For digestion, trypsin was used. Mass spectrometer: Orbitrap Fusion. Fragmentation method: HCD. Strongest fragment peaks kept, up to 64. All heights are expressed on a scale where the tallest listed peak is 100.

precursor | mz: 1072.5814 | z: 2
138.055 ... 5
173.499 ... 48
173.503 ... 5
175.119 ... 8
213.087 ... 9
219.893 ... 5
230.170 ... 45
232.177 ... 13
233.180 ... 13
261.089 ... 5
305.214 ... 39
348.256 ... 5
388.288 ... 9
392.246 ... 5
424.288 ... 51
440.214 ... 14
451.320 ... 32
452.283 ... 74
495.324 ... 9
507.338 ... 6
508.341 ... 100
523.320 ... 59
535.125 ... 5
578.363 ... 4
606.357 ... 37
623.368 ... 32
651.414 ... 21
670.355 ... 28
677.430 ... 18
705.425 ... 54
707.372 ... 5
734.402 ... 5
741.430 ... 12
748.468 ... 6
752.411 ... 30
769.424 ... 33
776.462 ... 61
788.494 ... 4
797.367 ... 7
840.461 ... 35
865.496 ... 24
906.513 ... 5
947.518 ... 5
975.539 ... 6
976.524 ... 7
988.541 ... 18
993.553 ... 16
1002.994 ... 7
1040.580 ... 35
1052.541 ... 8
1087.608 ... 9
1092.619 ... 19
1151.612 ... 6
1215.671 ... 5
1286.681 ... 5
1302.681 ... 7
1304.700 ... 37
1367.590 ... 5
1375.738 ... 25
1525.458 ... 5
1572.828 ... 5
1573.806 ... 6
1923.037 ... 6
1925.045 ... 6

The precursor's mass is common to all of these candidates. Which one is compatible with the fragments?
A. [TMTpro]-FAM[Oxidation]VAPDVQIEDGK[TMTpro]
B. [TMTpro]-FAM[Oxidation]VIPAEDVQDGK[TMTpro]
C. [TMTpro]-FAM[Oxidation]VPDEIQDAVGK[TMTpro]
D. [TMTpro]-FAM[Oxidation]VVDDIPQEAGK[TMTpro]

Select A ([TMTpro]-FAM[Oxidation]VAPDVQIEDGK[TMTpro]).

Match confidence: very strong, 99%
Labelled peaks: 213.087 int(PD); 305.214 whole tag; 424.288 a(1); 440.214 int(PDVQ); 451.320 y(1); 452.283 b(1); 495.324 a(2); 508.341 y(2); 523.320 b(2); 606.357 b(3)-CH4SO; 623.368 y(3); 670.355 b(3); 705.425 b(4)-CH4SO; 734.402 y(4)-H2O; 741.430 a(4); 752.411 y(4); 769.424 b(4); 776.462 b(5)-CH4SO; 840.461 b(5); 865.496 y(5); 975.539 y(6)-H2O; 976.524 y(6)-NH3; 988.541 b(7)-CH4SO; 993.553 y(6); 1040.580 prec-CH4SO++; 1052.541 b(7); 1087.608 b(8)-CH4SO; 1092.619 y(7); 1151.612 b(8); 1215.671 b(9)-CH4SO; 1286.681 y(9)-H2O; 1304.700 y(9); 1375.738 y(10); 1572.828 b(12)-CH4SO